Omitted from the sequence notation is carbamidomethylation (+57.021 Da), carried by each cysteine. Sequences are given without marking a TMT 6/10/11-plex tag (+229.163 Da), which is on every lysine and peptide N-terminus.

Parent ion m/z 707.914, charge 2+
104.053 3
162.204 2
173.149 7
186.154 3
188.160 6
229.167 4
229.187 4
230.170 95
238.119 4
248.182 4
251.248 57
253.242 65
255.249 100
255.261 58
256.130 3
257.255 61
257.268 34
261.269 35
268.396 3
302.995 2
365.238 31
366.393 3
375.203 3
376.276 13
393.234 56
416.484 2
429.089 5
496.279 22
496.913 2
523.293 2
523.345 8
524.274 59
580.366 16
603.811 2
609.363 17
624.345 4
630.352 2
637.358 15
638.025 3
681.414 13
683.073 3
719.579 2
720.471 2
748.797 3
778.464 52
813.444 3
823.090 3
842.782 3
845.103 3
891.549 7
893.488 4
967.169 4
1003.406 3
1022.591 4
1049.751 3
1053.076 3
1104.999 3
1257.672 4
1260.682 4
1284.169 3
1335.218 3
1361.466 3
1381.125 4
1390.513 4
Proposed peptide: YMLPTGFK [99%]
Modified residues: only the fixed ones
Chemical formula: C62[13C]8H109N11[15N]2O15S
Monoisotopic mass: 1413.8096 Da
Matched intensity: 44%
Source protein: 60S ribosomal protein L32 (A0A3Q2CX18)
Fragment matches: 104.053: immonium M; 230.170: cleaved tag; 238.119: internal PTG-H2O; 256.130: internal PTG; 365.238: a(1); 376.276: y(1); 393.234: b(1); 496.279: a(2); 523.345: y(2); 524.274: b(2); 580.366: y(3); 609.363: a(3); 637.358: b(3); 681.414: y(4); 778.464: y(5); 891.549: y(6); 1022.591: y(7)

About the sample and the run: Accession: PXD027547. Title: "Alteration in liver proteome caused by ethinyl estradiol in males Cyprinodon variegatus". Sampled organism(s): Cyprinodon variegatus. Experimental condition: run type: fraction series; material: liver; sex: male; TMT mix: 5 ethinyl estradiol 100 ng/L pools and 5 solvent control (DMSO) pools; time: 7 days exposure. Proteins were subjected to digestion with trypsin. MS/MS acquired on LTQ Orbitrap Elite.